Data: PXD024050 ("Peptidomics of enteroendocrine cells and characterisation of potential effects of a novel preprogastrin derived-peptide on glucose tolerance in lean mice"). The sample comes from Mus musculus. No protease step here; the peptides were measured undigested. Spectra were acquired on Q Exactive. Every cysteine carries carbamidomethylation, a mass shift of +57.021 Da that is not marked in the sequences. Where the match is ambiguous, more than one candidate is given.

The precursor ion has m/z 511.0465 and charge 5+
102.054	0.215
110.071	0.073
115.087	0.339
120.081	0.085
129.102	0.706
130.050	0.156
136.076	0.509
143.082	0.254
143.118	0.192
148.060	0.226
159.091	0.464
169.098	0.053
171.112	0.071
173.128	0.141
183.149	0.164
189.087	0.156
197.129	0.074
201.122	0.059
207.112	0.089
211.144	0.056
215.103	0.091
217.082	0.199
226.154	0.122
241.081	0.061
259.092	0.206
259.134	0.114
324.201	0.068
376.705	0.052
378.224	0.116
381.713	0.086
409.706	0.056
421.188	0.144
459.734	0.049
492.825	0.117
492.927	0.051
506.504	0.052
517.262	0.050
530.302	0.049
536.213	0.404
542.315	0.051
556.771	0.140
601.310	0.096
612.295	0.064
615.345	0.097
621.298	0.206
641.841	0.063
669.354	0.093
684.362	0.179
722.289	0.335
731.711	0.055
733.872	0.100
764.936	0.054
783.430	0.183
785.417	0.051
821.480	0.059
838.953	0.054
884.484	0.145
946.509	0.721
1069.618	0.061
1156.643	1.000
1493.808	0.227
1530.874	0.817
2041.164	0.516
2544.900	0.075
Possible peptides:
1) ACRVKHASMAEPKTVYWDRDM (strong)
Calculated monoisotopic mass: 2550.1930 Da
Error: +1.2 ppm
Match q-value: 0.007
Protein's organism: Mus musculus
Peak annotations:
136.076	immonium Y
159.091	immonium W
536.213	y4
722.289	y5
102.054	immonium E
621.298	b11 2+
421.188	y3
556.771	b10 2+
733.872	b13 2+
615.345	b5
110.071	immonium H
612.295	b11-H2O 2+
376.705	b6 2+